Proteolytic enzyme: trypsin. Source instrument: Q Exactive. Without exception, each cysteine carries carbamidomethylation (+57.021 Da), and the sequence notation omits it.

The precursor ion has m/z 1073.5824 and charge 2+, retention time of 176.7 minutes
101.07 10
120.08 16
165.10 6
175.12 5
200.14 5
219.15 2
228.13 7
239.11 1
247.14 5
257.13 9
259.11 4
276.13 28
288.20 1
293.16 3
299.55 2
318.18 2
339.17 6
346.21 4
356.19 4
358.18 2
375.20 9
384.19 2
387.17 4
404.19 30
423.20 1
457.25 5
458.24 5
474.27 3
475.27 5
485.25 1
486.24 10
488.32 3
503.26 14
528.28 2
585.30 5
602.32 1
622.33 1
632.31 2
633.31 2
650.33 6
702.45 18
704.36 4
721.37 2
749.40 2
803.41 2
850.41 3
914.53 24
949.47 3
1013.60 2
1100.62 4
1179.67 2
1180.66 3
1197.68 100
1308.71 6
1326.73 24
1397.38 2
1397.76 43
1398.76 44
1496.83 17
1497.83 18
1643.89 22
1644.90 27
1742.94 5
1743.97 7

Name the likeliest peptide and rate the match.
FQQVFVAEPSVPDTISILR, probability 0.99

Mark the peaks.
1197.68 y11; 1398.76 y13 isotope; 1397.76 y13; 404.19 b3; 276.13 b2; 1644.90 y15 isotope; 914.53 y8; 1326.73 y12; 1643.89 y15; 1497.83 y14 isotope; 702.45 y6; 1496.83 y14; 120.08 imm. F; 503.26 b4; 486.24 b4-NH3; 101.07 imm. Q; 257.13 internal QQ; 375.20 internal QVF; 228.13 internal QV; 1308.71 y12-H2O; 650.33 b5; 175.12 y1; 247.14 internal VF; 475.27 a4; 200.14 internal QV-CO; 387.17 b3-NH3; 356.19 internal QQV; 259.11 b2-NH3; 346.21 internal VFV; 1100.62 y10; 474.27 internal QVFV; 949.47 b8; 1180.66 y11-NH3; 488.32 y4; 749.40 b6; 318.18 internal FVA; 1013.60 y9; 219.15 internal VF-CO; 633.31 b5-NH3; 632.31 b5-H2O; 803.41 b7-NH3; 1179.67 y11-H2O; 485.25 b4-H2O; 288.20 y2; 622.33 a5

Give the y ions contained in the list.
y1, y2, y4, y6, y8, y9, y10, y11, y12, y13, y14 and y15.

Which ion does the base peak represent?
m/z 1197.68 represents y11, namely the last 11 residues (PSVPDTISILR), charge 1+.

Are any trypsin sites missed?
No, none.

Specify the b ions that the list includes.
b2, b3, b4, b5, b6 and b8.